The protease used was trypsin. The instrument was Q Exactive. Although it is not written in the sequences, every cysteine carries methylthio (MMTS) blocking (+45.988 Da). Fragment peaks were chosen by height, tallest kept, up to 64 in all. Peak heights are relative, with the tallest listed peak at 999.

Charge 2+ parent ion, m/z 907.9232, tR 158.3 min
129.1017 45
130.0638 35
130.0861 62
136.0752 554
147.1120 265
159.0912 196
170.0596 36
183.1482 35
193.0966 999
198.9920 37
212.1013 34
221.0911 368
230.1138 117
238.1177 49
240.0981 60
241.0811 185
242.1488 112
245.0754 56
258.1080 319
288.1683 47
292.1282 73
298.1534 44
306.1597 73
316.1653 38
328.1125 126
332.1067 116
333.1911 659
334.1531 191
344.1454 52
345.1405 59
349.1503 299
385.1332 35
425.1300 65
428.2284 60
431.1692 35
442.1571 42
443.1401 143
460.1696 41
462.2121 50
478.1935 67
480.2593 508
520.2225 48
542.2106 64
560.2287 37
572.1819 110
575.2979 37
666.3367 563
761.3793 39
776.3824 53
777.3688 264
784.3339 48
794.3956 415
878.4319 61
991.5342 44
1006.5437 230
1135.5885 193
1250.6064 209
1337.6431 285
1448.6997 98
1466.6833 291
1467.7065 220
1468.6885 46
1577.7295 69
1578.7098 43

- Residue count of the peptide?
  Residues: 14.

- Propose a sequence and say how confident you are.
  {"GYQESDEVIQWFWK": "99%"}

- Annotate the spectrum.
  147.11  y1
333.19  y2
480.26  y3
666.34  y4
794.40  y5
1006.54  y7
1135.59  y8
1250.61  y9
1337.64  y10
1466.68  y11
221.09  b2
349.15  b3
478.19  b4
129.10  y1-18
130.09  y1-17
316.17  y2-17
777.37  y5-17
1577.73  y12-17
193.10  a2
230.11  int(QE-28)
240.10  int(QE-18)
242.15  int(IQ)
245.08  int(DE)
258.11  int(QE)
292.13  int(YQ)
306.16  int(WF-28)
332.11  int(ESD)
334.15  int(WF)
344.15  int(DEV)
345.14  int(QES)
428.23  int(IQW)
462.21  int(QWF)
575.30  int(IQWF)
136.08  immonium Y
159.09  immonium W

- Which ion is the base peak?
  The peak at m/z 193.0966 is a2: the first 2 residues (GY), charge 1+, minus CO.

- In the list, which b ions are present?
  b2, b3 and b4.